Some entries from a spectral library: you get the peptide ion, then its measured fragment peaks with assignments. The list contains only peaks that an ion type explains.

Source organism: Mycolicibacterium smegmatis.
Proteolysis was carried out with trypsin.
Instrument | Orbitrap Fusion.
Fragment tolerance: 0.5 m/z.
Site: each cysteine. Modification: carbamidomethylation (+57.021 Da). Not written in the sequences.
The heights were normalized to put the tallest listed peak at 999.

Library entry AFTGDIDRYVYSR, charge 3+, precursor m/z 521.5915
```text
120.2:228 immonium F
136.1:85 immonium Y
175.2:162 y1+
191.1:440 a2+
201.1:162 b2-H2O+
219.2:82 b2+
262.2:42 y2+
422.4:242 y6++
425.2:55 y3+
480.0:72 y7++
524.4:50 y4+
536.5:415 y8++
594.0:104 y9++
622.4:271 y10++
673.1:999 y11++
687.4:76 y5+
737.7:104 y12-H2O++
746.6:77 y12++
```
Match confidence: very high

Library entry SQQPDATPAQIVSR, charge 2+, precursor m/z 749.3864
```text
158.1:86 y1-NH3+
175.1:129 y1+
199.1:90 b2-NH3+
216.1:431 b2+
344.2:168 b3+
361.2:139 y3+
456.3:182 y4-H2O+
753.5:65 y7-NH3+
770.4:515 y7+
771.4:86 y7+ M+1
871.4:122 y8+
942.5:173 y9+
943.5:84 y9+ M+1
1057.6:102 y10+
1154.7:999 y11+
1155.6:374 y11+ M+1
```
Match confidence: very high

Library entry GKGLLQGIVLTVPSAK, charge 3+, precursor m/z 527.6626
```text
129.1:232 y1-H2O+
147.3:158 y1+
169.2:130 b2-NH3+
201.2:164 y2-NH3+
218.1:101 y2+
402.2:999 y4+
403.2:305 y4+ M+1
602.4:269 y6+
654.5:222 b7+
715.5:272 y7+
716.5:99 y7+ M+1
767.5:227 b8+
814.6:210 y8+
866.6:93 b9+
```
Match confidence: very high

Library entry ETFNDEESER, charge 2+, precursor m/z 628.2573
```text
120.2:800 immonium F
158.1:266 y1-NH3+
175.2:493 y1+
203.2:257 a2+
213.2:389 b2-H2O+
231.2:195 b2+
286.3:68 y2-H2O+
287.2:74 y2-NH3+
304.2:126 y2+
360.2:222 b3-H2O+
374.2:101 y3-NH3+
391.3:585 y3+
392.2:96 y3+ M+1
502.2:146 y4-H2O+
520.3:584 y4+
521.3:84 y4+ M+1
631.3:261 y5-H2O+
649.3:855 y5+
650.4:106 y5+ M+1
764.4:856 y6+
765.3:139 y6+ M+1
861.4:366 y7-NH3+
862.3:102 y7-NH3+ M+1
878.4:999 y7+
879.4:265 y7+ M+1
1008.4:124 y8-NH3+
1025.5:712 y8+
1026.5:189 y8+ M+1
```
Match confidence: very high